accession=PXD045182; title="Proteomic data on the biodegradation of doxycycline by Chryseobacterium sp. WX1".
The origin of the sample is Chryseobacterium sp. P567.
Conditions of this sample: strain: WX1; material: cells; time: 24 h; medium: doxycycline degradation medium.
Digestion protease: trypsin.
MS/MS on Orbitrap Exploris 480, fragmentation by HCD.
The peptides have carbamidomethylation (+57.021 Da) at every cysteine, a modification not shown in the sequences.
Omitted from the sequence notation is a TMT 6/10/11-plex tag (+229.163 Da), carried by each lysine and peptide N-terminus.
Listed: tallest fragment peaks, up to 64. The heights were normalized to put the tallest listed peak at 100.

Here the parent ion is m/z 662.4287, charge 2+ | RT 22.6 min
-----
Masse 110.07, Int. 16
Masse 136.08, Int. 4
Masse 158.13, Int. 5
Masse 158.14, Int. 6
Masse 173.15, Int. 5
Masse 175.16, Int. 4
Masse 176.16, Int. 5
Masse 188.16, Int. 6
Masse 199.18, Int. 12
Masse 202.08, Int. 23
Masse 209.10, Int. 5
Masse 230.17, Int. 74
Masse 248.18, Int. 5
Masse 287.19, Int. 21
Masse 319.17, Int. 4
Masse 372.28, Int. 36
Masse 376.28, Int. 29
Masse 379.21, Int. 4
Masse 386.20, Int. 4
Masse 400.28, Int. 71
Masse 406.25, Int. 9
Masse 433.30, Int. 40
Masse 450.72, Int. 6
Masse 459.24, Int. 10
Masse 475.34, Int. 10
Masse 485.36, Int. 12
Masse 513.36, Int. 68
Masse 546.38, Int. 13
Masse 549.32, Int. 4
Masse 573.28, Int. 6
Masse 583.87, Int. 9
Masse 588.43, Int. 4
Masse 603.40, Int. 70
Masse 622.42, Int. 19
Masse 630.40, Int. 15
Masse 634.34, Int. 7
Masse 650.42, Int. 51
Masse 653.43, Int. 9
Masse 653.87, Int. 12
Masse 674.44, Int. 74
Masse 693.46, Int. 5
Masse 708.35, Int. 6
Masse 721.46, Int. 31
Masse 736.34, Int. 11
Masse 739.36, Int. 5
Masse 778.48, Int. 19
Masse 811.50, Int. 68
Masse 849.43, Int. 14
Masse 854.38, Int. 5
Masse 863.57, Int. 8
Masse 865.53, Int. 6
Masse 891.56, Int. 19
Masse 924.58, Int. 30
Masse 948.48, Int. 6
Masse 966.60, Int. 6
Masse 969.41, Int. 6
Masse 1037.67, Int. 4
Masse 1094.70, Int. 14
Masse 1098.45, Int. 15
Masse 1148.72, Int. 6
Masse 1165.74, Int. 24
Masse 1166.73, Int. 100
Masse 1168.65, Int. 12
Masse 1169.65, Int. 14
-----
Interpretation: GIIHAGIGK [99%]
Modifications: only the fixed ones | Molecular formula: C55[13C]8H108N14[15N]2O14 | Calculated monoisotopic mass: 1322.8440 Da | Mass error: -0.9 ppm | Explained intensity: 66% | Bond coverage: 8 of 8 | Specificity: one end was not made by the enzyme
Marked peaks:
- imm H, 110.07
- internal-HA, 209.10
- intact tag, 230.17
- b1, 287.19
- a2, 372.28
- y1, 376.28
- internal-IHAG, 379.21
- b2, 400.28
- y6^2, 406.25
- y2, 433.30
- a3, 485.36
- b3, 513.36
- y3, 546.38
- y4, 603.40
- a4, 622.42
- b4, 650.42
- precursor-H2O^2, 653.43
- y5, 674.44
- a5, 693.46
- b5, 721.46
- b6, 778.48
- y6, 811.50
- a7, 863.57
- b7, 891.56
- y7, 924.58
- y8, 1037.67